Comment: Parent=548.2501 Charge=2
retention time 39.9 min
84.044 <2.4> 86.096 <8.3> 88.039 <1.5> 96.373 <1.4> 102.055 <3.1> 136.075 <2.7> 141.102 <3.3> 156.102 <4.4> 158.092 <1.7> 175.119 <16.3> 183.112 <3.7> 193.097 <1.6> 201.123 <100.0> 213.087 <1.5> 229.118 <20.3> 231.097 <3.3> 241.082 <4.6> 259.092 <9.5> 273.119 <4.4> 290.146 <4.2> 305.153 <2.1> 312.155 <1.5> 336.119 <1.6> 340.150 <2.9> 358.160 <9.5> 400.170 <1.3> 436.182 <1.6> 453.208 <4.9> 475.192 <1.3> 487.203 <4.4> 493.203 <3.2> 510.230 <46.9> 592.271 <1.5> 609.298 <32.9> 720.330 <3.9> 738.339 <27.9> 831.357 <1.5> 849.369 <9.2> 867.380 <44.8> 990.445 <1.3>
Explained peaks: 175.119 = y1 | 290.146 = y2 | 453.208 = y3 | 510.230 = y4 | 609.298 = y5 | 305.153 = y5^2+ | 738.339 = y6 | 867.380 = y7 | 229.118 = b2 | 358.160 = b3 | 487.203 = b4 | 158.092 = y1-NH3 | 273.119 = y2-NH3 | 436.182 = y3-NH3 | 493.203 = y4-NH3 | 592.271 = y5-NH3 | 720.330 = y6-H2O | 849.369 = y7-H2O | 340.150 = b3-H2O | 88.039 = a1 | 201.123 = a2 | 231.097 = internal EE-CO | 241.082 = internal EE-H2O | 259.092 = internal EE | 336.119 = internal GYD | 84.044 = Imm-E-H2O | 86.096 = Imm-L/I | 102.055 = Imm-E | 136.075 = Imm-Y
Hits:
1. DIEEVGYDR	0.99
Calculated monoisotopic mass: 1094.4880 Da; Mass error: -2.2 ppm; Cleavages seen: 7 of 8; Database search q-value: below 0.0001; Measured neutral mass: 1094.486 Da; Residues whose order the peaks leave open: D1-I2

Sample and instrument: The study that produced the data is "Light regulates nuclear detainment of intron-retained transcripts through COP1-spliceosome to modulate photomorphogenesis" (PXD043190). The specimen is from Arabidopsis thaliana. Sample conditions: genotype: DCS2 overexpression (YFP tag); treatment: immunoprecipitation bait DCS2 (YFP tag). The protease used was trypsin. Precursors were fragmented using HCD; instrument: Orbitrap Fusion.